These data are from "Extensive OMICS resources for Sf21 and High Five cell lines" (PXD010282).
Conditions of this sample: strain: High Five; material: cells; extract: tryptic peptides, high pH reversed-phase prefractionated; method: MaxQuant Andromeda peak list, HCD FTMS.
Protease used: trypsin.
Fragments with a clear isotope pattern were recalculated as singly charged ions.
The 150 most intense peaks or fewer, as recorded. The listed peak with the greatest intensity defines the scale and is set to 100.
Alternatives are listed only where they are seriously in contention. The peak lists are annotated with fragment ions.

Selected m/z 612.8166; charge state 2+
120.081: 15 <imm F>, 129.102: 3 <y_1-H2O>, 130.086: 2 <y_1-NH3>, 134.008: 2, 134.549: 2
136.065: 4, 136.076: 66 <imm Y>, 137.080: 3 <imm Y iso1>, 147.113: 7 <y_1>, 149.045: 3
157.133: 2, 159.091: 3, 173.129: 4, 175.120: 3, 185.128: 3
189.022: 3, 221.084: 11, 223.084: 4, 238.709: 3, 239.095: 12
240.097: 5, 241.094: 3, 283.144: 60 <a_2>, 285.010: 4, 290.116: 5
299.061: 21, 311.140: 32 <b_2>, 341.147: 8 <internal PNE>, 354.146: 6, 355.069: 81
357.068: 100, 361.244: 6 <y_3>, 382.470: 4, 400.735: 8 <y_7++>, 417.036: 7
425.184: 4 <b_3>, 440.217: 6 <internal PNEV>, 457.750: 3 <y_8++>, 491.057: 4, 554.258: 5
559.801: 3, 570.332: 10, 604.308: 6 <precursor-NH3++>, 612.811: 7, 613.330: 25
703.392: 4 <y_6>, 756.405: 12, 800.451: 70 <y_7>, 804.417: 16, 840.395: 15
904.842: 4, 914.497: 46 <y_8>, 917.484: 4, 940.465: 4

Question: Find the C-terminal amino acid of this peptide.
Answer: Lysine (K)

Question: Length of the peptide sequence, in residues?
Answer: A total of 10 residues.

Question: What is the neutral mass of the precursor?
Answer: Multiplying (m/z − 1.00728) by 2 gives a neutral mass of 1223.619 Da.

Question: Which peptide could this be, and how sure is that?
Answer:
- YFNPNEVLTK [99%]

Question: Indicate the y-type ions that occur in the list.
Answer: y1, y3, y6, y7 and y8.